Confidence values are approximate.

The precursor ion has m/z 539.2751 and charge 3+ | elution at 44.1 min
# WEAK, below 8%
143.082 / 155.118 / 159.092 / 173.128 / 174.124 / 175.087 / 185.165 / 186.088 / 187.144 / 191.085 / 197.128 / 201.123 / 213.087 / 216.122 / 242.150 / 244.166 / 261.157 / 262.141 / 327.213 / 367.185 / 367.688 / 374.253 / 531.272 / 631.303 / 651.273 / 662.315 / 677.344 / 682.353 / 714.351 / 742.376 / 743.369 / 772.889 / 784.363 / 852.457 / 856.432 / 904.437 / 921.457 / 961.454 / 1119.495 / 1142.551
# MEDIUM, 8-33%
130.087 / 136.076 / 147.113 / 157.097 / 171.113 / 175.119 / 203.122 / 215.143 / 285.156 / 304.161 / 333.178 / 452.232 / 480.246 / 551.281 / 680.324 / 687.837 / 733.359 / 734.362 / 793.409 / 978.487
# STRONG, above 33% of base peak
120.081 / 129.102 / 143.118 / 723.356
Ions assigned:
175.119  y1 +R
304.161  y2 +E
651.273  y5 +SME
1119.495  y9
687.837  y11²⁺ +VR
723.356  y12²⁺ +A
772.889  y13²⁺ +V
171.113  b2 +AV
242.150  b3 +A
852.457  b8
714.351  y12-H2O²⁺
143.118  a2
327.213  int(AVR)
Possible identities:
- AVAVRPEELSMEER	0.99
Mods: none; Elemental formula: C67H114N20O24S; Calculated monoisotopic mass: 1614.8036 Da; Mass error: -0.1 ppm; Explained intensity: 36%; Bond coverage: 8 of 13; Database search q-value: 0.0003; Source protein: N/a (1433:2, D7G305); Position in protein: 7-20

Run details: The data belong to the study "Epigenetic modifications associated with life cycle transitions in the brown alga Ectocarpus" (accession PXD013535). Taxon: Ectocarpus siliculosus. Conditions of this sample: strain: Ec32; material: histones from isolated nuclei; extract: acid-extracted histones, SDS-PAGE gel band, protease digest. Peptides were generated by digestion with trypsin. Acquired on Q Exactive HF-X with HCD.